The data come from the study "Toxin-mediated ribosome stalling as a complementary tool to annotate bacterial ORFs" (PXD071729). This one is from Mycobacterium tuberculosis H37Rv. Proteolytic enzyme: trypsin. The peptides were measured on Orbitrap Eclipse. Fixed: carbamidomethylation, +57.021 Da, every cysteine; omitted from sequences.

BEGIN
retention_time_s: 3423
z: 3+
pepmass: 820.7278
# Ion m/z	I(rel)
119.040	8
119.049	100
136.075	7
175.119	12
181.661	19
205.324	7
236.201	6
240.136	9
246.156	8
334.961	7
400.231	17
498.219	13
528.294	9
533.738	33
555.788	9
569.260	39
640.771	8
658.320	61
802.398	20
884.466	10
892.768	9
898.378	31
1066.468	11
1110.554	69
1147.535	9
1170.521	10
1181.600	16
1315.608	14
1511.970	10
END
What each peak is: 175.119 = y1, 400.231 = y3, 528.294 = y4, 884.466 = y7, 1110.554 = y9, 555.788 = y9^2, 1181.600 = y10, 898.378 = b9, 1066.468 = b11, 240.136 = int(APA)
Sequences that fit: {"TPEPDSAEAPAAAAAPEEQVQPQR": "90%"}
Monoisotopic mass: 2459.1565 Da
Precursor mass error: +2.1 ppm
Backbone bonds with an ion: 8 of 23
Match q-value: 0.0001
Protein: PPE family protein PPE2 (PPE2, P9WI47)
Protein's organism: Mycobacterium tuberculosis
Measured neutral mass: 2459.162 Da
Residues whose order the peaks leave open: T1-A9, P10-A11, P16-E17, E18-V20, P22-Q23